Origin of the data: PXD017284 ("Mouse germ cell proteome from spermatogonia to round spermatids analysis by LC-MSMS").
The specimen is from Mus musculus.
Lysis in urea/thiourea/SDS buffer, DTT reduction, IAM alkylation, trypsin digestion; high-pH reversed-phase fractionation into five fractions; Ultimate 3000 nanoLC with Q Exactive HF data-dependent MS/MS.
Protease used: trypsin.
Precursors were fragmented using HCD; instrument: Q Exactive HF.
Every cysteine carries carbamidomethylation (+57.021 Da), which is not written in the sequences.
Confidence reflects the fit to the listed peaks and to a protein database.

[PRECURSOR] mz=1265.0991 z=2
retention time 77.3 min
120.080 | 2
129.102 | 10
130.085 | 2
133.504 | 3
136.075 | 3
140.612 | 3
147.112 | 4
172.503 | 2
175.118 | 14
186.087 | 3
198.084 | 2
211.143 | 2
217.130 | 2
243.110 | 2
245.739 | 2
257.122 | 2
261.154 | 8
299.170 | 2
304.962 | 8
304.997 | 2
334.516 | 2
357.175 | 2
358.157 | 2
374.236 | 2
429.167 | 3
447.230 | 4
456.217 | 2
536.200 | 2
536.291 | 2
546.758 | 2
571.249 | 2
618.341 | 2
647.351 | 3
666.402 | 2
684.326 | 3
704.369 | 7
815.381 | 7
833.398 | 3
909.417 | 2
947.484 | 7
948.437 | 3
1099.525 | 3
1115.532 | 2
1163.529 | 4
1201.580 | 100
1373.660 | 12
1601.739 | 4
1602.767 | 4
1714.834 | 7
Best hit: AAGQQDLMINNPLSQDEGSLWNK
ID confidence: 99%
PTMs: none; Molecular formula: C107H169N31O38S; Theoretical neutral mass: 2528.1966 Da; Explained intensity: 30%
Explained peaks:
y_1-H2O 129.10
y_1-NH3 130.09
y_1 147.11
AGQ internal 257.12
y_2 261.15
QDL internal 357.18
GQQD internal 429.17
y_3 447.23
b_5 456.22
b_6 571.25
y_5 647.35
b_7 684.33
y_6 704.37
y_7 833.40
y_8 948.44
y_10 1163.53
y_12 1373.66
y_14 1601.74
y_15 1714.83